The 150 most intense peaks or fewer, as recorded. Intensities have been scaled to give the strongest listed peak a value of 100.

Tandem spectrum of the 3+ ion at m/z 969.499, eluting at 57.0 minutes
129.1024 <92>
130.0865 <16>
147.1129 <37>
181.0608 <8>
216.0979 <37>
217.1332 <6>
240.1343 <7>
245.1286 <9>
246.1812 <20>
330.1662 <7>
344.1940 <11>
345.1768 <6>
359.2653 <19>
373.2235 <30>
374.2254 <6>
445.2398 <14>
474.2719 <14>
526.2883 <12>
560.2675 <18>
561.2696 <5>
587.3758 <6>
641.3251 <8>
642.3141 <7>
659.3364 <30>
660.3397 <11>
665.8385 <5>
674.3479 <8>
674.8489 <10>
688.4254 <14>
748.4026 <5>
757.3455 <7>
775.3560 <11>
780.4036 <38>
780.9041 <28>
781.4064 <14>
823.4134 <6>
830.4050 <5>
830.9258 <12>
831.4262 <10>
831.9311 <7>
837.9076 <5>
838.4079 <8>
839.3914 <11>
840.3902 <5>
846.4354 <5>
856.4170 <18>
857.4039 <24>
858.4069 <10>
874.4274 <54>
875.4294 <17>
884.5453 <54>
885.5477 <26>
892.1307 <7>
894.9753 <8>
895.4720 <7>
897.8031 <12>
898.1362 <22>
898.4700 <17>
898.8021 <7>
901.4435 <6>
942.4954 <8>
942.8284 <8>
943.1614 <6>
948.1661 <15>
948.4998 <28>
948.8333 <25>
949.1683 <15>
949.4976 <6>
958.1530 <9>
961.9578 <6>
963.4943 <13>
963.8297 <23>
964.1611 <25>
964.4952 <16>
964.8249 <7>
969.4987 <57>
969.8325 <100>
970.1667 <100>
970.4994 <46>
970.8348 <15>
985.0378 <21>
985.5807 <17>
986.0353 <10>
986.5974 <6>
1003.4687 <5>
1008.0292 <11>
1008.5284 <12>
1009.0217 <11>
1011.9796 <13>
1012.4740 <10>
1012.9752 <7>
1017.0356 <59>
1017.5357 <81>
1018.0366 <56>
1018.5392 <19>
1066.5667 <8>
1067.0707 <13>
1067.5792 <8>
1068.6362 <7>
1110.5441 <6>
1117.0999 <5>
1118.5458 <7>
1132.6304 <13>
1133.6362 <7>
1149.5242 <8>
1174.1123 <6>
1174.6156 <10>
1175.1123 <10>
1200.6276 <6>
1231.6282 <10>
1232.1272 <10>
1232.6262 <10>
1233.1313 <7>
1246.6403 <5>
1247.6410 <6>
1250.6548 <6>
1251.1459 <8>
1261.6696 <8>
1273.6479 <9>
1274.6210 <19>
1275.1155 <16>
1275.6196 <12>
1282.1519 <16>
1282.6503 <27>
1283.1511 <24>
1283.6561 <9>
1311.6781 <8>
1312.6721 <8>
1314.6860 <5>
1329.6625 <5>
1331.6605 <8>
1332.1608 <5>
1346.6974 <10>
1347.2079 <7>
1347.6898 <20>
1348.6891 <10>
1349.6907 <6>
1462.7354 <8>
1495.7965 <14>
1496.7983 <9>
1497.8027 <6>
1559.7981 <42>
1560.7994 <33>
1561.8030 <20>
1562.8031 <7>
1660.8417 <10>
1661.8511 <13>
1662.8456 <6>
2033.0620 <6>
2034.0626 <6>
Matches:
- SQKTDNTVPFKTPSNEM[+15.9949]TPVTIDLVK (near certain)
Modifications: oxidation on M17; Chemical formula: C126H208N32O44S; Bonds covered: 19 of 25; Protein match: PAX3- and PAX7-binding protein 1 (PAXBP1, Q9Y5B6); Protein's organism: Homo sapiens; Measured neutral mass: 2905.475 Da; Order not shown by the fragments: S1-Q2, P9-F10, S14-N15, M17-T18, P19-V20, I22-D23
Assigned peaks:
m/z 970.1667: precursor³⁺+2i
m/z 969.8325: precursor³⁺+i
m/z 129.1024: y1-H2O
m/z 1017.5357: y18²⁺+i
m/z 1017.0356: y18²⁺
m/z 969.4987: precursor³⁺
m/z 1018.0366: y18²⁺+2i
m/z 884.5453: y8
m/z 874.4274: b8
m/z 970.4994: precursor³⁺+3i
m/z 1559.7981: y14
m/z 780.4036: y14²⁺
m/z 147.1129: y1
m/z 216.0979: b2
m/z 1560.7994: y14+i
m/z 373.2235: PFK internal
m/z 948.4998: precursor-CH4SO³⁺+i
m/z 780.9041: y14²⁺+i
m/z 1282.6503: y23²⁺+i
m/z 885.5477: y8+i
m/z 948.8333: precursor-CH4SO³⁺+2i
m/z 964.1611: precursor-H2O³⁺+2i
m/z 1283.1511: y23²⁺+2i
m/z 857.4039: b8-NH3
m/z 963.8297: precursor-H2O³⁺+i
m/z 898.1362: y24³⁺+i
m/z 985.0378: y18-CH4SO²⁺
m/z 246.1812: y2
m/z 1347.6898: b12
m/z 1561.8030: y14+2i
m/z 359.2653: y3
m/z 1274.6210: b23²⁺
m/z 1018.5392: y18²⁺+3i
m/z 856.4170: b8-H2O
m/z 560.2675: b5
m/z 875.4294: b8+i
m/z 898.4700: y24³⁺+2i
m/z 1282.1519: y23²⁺
m/z 130.0865: y1-NH3
m/z 1275.1155: b23²⁺+i
m/z 964.4952: precursor-H2O³⁺+3i
m/z 949.1683: precursor-CH4SO³⁺+3i
m/z 948.1661: precursor-CH4SO³⁺
m/z 688.4254: y6
m/z 1495.7965: y14-CH4SO
m/z 445.2398: b4
m/z 781.4064: y14²⁺+2i
m/z 474.2719: PFKT internal
m/z 963.4943: precursor-H2O³⁺
m/z 1661.8511: y15+i
m/z 1011.9796: b18²⁺
m/z 1067.0707: y19²⁺+i
m/z 1132.6304: y10
m/z 1275.6196: b23²⁺+2i
m/z 830.9258: y15²⁺
m/z 526.2883: PVTID internal
m/z 1008.5284: y18-H2O²⁺+i
m/z 897.8031: y24³⁺
m/z 344.1940: b3
m/z 1009.0217: y18-H2O²⁺+2i
m/z 775.3560: b7
m/z 1008.0292: y18-H2O²⁺
m/z 1012.4740: b18²⁺+i
m/z 1660.8417: y15
m/z 831.4262: y15²⁺+i
m/z 1348.6891: b12+i
m/z 1231.6282: y22²⁺
m/z 858.4069: b8-NH3+i
m/z 1232.6262: y22²⁺+2i
m/z 674.8489: b12²⁺+i
m/z 1174.6156: y21²⁺+i
m/z 1175.1123: y21²⁺+2i
m/z 1232.1272: y22²⁺+i
m/z 1273.6479: y23-NH3²⁺
m/z 1283.6561: y23²⁺+3i
m/z 1496.7983: y14-CH4SO+i
m/z 245.1286: PF internal
m/z 674.3479: b12²⁺
m/z 894.9753: y16²⁺
m/z 1261.6696: y11
m/z 1067.5792: y19²⁺+2i
m/z 1462.7354: y13
m/z 1066.5667: y19²⁺
m/z 1118.5458: b10
m/z 1133.6362: y10+i
m/z 1012.9752: b18²⁺+2i
m/z 330.1662: TID internal
m/z 1068.6362: y10-CH4SO
m/z 898.8021: y24³⁺+3i
m/z 757.3455: b7-H2O
m/z 895.4720: y16²⁺+i
m/z 831.9311: y15²⁺+2i
m/z 1562.8031: y14+3i
m/z 1233.1313: y22²⁺+3i
m/z 217.1332: PF-CO internal
m/z 1247.6410: b11+i
m/z 374.2254: PFK internal+i
m/z 1349.6907: b12+2i
m/z 1662.8456: y15+2i
m/z 345.1768: KTD internal
m/z 2034.0626: y18+i
m/z 2033.0620: y18
m/z 823.4134: b15²⁺
m/z 1174.1123: y21²⁺
m/z 587.3758: y5
m/z 1497.8027: y14-CH4SO+2i
m/z 1246.6403: b11
m/z 846.4354: a8
m/z 1003.4687: b18-NH3²⁺
m/z 1117.0999: y20²⁺
m/z 665.8385: b12-NH3²⁺
m/z 561.2696: b5+i
m/z 748.4026: y14-CH4SO²⁺

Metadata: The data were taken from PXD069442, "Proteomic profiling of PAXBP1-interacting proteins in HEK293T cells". In terms of species, the sample is from Homo sapiens. Recorded for this sample: strain: HEK293T; material: cells; extract: in-gel tryptic digest of gel slices. The proteins underwent trypsin digestion. The measurements used Orbitrap Fusion as the mass spectrometer and HCD for fragmentation.